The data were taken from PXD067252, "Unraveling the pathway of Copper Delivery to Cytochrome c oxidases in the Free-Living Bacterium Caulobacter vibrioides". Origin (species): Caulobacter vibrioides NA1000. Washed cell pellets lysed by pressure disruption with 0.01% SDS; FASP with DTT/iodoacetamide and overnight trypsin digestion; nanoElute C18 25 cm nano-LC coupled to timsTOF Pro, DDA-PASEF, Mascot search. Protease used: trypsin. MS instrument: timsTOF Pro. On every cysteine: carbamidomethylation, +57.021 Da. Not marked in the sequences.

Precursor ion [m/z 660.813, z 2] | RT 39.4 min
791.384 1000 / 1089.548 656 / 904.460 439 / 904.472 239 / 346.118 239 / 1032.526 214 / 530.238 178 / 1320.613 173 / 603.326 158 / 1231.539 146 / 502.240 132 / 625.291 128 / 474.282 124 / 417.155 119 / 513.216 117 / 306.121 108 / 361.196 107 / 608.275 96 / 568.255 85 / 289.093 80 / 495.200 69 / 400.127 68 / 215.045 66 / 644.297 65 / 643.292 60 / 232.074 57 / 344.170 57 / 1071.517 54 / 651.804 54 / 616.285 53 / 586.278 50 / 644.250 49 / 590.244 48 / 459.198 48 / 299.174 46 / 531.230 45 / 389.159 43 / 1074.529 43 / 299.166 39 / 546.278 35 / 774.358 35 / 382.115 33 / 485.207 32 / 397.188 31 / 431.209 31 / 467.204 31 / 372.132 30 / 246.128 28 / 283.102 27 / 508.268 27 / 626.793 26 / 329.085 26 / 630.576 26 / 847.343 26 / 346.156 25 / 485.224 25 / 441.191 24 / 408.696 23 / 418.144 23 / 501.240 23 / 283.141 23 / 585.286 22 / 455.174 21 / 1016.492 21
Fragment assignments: y6 (791.384), y9 (1089.548), y7 (904.472), int(CGQ) (346.118), y8 (1032.526), b5 (530.238), parent (1320.613), y4 (603.326), a5 (502.240), y10^2+ (625.291), y3 (474.282), b4 (417.155), b5-NH3 (513.216), y2 (361.196), b3 (289.093), b4-NH3 (400.127), b2 (232.074), y2-NH3 (344.170), parent-H2O^2+ (651.804), y10-H2O^2+ (616.285), b6-NH3 (644.250), int(CGQL) (459.198), a4 (389.159), y6-NH3 (774.358), b8 (847.343)
Ranking:
1) ACGQLMGELWR [0.99]
Theoretical neutral mass: 1319.6115 Da
Bond coverage: 8 of 10
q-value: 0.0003
From protein: N-succinylglutamate 5-semialdehyde dehydrogenase 1 (astD1, Q9AAL5)
Species: Caulobacter vibrioides
Neutral mass: 1319.611 Da
Cleavage: one end was not made by the enzyme